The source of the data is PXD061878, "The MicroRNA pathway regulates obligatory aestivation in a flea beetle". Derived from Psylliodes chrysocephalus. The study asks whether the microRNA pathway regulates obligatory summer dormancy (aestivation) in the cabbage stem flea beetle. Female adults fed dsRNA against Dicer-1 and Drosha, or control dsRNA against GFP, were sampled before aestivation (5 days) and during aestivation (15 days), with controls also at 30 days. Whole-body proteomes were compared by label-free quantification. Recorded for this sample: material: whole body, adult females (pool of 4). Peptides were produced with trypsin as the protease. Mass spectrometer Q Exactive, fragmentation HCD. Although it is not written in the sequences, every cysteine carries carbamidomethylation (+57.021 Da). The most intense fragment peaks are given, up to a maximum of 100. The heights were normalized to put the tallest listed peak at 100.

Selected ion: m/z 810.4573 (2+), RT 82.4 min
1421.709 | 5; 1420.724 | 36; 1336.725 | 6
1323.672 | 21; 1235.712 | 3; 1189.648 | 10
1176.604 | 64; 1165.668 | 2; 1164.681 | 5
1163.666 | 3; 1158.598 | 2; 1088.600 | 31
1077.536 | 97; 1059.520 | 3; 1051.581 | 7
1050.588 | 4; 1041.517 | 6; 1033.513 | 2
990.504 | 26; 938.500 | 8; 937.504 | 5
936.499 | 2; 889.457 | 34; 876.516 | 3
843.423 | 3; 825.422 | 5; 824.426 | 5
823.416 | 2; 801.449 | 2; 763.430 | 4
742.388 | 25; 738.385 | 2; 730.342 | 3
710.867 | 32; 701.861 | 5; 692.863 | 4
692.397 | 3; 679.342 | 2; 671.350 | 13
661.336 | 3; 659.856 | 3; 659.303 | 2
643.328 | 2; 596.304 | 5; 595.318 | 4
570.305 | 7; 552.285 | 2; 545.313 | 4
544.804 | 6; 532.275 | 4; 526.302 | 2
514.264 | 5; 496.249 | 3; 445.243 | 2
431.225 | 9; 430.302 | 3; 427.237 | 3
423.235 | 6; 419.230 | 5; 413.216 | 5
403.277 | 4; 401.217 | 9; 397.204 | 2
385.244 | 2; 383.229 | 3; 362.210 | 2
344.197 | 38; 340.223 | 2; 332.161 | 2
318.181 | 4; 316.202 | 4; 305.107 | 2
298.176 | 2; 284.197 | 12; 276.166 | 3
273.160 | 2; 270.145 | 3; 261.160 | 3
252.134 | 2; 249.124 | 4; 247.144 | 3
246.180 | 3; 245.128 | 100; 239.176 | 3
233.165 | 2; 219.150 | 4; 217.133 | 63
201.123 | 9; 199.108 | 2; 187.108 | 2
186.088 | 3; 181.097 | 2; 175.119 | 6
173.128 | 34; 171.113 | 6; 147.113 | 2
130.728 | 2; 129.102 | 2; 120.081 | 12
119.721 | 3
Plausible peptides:
* IGLFTPDLAFDAIVK: 0.90
PTMs: none | Monoisotopic mass: 1618.8970 Da | Precursor mass error: +1.9 ppm | Cleavages seen: 10 of 14 | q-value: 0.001 | Source protein: dynamin GTPase (PSYICH_LOCUS11275, A0A9P0GHI7)
Interpreted peaks:
- y1 +K, 147.113
- y2 +V, 246.180
- y4 +AI, 430.302
- y6 +FD, 692.397
- y7 +A, 763.430
- y8 +L, 876.516
- y10 +PD, 1088.600
- y10^2, 544.804
- y11 +T, 1189.648
- y11^2, 595.318
- y12 +F, 1336.725
- b2 +IG, 171.113
- b3 +L, 284.197
- y1-H2O, 129.102
- y12-H2O^2, 659.856
- p-H2O^2, 801.449
- Imm-F, 120.081